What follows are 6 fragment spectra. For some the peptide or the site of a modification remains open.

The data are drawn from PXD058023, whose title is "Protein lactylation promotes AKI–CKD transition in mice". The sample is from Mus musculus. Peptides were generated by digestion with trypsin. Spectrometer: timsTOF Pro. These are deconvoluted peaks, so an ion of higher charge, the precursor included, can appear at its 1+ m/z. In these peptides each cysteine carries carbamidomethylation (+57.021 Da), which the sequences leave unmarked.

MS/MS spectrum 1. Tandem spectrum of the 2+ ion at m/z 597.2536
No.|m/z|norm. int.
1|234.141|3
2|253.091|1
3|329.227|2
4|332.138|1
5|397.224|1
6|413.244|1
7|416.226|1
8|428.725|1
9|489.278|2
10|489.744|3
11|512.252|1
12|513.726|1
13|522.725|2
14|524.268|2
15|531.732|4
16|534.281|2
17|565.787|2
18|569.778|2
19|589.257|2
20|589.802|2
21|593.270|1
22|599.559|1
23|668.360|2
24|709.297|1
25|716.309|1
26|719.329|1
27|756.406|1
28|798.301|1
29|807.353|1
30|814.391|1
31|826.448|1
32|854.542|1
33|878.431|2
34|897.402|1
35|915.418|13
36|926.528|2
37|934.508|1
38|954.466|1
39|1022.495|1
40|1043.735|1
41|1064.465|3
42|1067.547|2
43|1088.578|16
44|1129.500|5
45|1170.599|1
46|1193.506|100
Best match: MM[+15.9949]CSK[+86.0368]GYSK
Est. probability: 30%
Runners-up: MM[+15.9949]CSKGYSK[+86.0368] [10%]
Same sequence; the site is what is uncertain.
Ions assigned (first sequence): y2 = 234.14 | y5 = 668.36 | y7 = 915.42 | y8^2+ = 531.73 | y7-H2O = 897.40 | y8-H2O^2+ = 522.73 | precursor = 1193.51

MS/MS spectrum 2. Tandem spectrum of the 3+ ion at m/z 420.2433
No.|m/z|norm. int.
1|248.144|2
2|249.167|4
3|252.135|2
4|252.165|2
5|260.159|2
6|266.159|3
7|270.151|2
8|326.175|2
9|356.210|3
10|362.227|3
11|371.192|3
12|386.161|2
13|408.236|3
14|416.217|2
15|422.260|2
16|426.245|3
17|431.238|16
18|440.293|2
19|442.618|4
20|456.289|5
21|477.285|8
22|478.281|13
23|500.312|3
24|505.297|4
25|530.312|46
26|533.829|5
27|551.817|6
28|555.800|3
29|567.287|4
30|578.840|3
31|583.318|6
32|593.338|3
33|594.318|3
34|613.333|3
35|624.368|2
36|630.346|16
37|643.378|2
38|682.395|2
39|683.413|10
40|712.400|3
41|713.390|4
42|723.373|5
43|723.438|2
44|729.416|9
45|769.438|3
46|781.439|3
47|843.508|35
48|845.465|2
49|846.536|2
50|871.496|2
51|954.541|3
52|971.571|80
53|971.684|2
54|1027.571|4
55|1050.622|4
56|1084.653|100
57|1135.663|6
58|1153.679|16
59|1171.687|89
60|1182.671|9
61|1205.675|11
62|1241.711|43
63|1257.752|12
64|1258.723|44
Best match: SSIQK[+86.0368]VVFHK
Est. probability: 90%
Error: -0.0 ppm; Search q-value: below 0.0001
Ions assigned: y3 = 431.24 | y4 = 530.31 | y6 = 843.51 | y6^2+ = 422.26 | y7 = 971.57 | y8 = 1084.65 | y9 = 1171.69 | b4 = 416.22 | b5 = 630.35 | b6 = 729.42 | y7-NH3 = 954.54 | y9-H2O = 1153.68 | b6-H2O^2+ = 356.21 | a3 = 260.16 | precursor = 1258.72

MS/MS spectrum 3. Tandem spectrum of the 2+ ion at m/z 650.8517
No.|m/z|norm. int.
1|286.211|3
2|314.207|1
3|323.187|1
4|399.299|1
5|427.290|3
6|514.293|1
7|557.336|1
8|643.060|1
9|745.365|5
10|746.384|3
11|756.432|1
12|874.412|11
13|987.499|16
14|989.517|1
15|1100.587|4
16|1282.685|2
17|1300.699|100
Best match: K[+72.0211]LLEAQSHFR
Est. probability: 40%
Ions assigned: y6 = 745.37 | y7 = 874.41 | y8 = 987.50 | y9 = 1100.59 | b2 = 314.21 | b3 = 427.29 | a2 = 286.21 | a3 = 399.30 | precursor = 1300.70

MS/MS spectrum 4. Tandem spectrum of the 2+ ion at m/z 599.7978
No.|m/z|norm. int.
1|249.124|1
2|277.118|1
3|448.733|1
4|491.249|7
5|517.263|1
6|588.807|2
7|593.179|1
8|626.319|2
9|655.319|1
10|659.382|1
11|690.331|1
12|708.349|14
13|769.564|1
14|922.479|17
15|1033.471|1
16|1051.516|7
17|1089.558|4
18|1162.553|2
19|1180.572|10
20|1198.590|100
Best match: FEK[+86.0368]YFNHK
Est. probability: 40%
Ions assigned: y5 = 708.35 | y6 = 922.48 | y7 = 1051.52 | b2 = 277.12 | b3 = 491.25 | y7-H2O^2+ = 517.26 | a2 = 249.12 | precursor = 1198.59

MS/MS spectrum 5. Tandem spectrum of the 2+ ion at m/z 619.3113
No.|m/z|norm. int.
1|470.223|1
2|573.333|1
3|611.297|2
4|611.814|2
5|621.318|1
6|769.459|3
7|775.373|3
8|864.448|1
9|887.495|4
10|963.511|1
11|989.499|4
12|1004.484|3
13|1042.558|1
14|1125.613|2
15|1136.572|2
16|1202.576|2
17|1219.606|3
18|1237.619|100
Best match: TFK[+86.0368]QHFESK
Est. probability: 40%
Ions assigned: y6 = 775.37 | y7 = 989.50 | y8 = 1136.57 | b7 = 1004.48 | precursor = 1237.62

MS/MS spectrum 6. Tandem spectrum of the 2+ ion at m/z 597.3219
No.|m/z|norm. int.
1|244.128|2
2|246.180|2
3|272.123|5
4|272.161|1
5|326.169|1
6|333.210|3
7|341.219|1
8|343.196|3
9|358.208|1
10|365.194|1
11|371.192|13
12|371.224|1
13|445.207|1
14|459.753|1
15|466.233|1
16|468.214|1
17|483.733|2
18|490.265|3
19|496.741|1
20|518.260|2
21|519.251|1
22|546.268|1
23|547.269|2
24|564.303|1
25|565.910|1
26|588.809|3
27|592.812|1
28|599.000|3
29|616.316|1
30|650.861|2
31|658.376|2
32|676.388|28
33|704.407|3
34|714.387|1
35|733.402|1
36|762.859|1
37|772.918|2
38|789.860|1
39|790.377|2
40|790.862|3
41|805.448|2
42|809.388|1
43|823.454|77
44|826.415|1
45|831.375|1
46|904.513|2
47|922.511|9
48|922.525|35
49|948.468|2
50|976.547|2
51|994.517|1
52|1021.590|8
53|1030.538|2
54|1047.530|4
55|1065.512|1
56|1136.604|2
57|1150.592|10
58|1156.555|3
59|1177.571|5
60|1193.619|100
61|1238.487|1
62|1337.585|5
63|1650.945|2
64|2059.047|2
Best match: GDVVFK[+86.0368]ESVK
Est. probability: 90%
Error: -3.9 ppm; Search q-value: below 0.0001; Protein: Small ribosomal subunit protein mS25 (Mrps25, Q9D125); Location: 19-28
Ions assigned: y2 = 246.18 | y3 = 333.21 | y5 = 676.39 | y6 = 823.45 | y7 = 922.53 | y8 = 1021.59 | y9 = 1136.60 | b3 = 272.12 | b4 = 371.19 | b5 = 518.26 | b8 = 948.47 | b9 = 1047.53 | y5-H2O = 658.38 | y6-H2O = 805.45 | y7-H2O = 904.51 | b6-H2O = 714.39 | a3 = 244.13 | a4 = 343.20 | a5 = 490.27 | precursor-NH3^2+ = 588.81